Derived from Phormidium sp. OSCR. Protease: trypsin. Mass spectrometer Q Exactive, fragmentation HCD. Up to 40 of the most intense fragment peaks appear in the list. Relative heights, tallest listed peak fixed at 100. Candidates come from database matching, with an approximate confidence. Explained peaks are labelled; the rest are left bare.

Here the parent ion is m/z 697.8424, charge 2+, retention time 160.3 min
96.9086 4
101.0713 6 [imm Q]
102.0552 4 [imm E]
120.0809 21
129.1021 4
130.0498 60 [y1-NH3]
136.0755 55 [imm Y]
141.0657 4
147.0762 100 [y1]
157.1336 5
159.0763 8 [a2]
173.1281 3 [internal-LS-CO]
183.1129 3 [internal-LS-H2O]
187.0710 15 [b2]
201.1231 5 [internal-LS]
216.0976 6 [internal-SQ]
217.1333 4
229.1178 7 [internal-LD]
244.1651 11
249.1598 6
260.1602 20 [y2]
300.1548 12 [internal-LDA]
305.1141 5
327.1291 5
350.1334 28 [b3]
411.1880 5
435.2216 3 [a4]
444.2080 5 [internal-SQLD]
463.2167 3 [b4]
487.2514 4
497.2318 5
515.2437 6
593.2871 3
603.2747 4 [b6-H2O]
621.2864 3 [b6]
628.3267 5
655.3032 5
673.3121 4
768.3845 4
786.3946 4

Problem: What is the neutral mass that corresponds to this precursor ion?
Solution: 1393.670 Da, where the mass equals 2 times (m/z − 1.00728).

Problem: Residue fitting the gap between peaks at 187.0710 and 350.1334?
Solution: A difference of 163.0624 is observed; it matches tyrosine (Y), residue mass 163.0633.

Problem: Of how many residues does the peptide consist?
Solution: Residues: 13.

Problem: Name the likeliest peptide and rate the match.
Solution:
1. GEYLSASQLDALQ	near certain, 99%

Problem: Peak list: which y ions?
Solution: y1 and y2.

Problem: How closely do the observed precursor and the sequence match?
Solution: The expected m/z is 697.8435, making the error -1.6 ppm.